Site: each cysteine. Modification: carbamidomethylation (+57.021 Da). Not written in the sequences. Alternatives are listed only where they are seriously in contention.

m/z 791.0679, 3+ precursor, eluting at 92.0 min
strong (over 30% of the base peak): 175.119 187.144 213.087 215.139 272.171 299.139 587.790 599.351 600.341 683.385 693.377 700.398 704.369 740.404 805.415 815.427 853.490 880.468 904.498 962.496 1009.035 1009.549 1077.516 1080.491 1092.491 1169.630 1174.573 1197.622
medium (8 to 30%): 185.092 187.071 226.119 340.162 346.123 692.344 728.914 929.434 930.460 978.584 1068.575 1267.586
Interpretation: AGGRDIIGLSAGEPDFDTPQNIK
Match confidence: good, 90%
Modified residues: none; Monoisotopic mass: 2370.1816 Da; Error: +0.1 ppm; Explained intensity: 42%; Bond coverage: 10 of 22; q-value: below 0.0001; Species: Ruegeria pomeroyi; Measured neutral mass: 2370.182 Da; Residues the ladder does not order: A1-I7, S10-G12, P19-K23
Peak labels: y5 599.351 | y6 700.398 | y7 815.427 | y8 962.496 | y9 1077.516 | y10 1174.573 | y10(2+) 587.790 | b7 683.385 | b8 740.404 | b9 853.490 | b12 1068.575 | b13 1197.622 | a13 1169.630 | internal-PQN 340.162

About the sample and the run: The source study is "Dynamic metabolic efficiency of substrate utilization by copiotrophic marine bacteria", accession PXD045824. The study's record names Alteromonas macleodii and Ruegeria pomeroyi DSS-3. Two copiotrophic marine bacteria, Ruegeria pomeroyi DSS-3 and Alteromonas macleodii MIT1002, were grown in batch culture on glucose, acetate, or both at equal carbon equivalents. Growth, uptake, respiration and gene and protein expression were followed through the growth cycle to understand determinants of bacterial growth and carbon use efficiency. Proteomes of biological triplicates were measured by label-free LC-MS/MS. Sample details: strain: DSS-3; material: cells; medium: glucose + acetate. Enzyme used for proteolysis: trypsin. These spectra were measured on Orbitrap Fusion.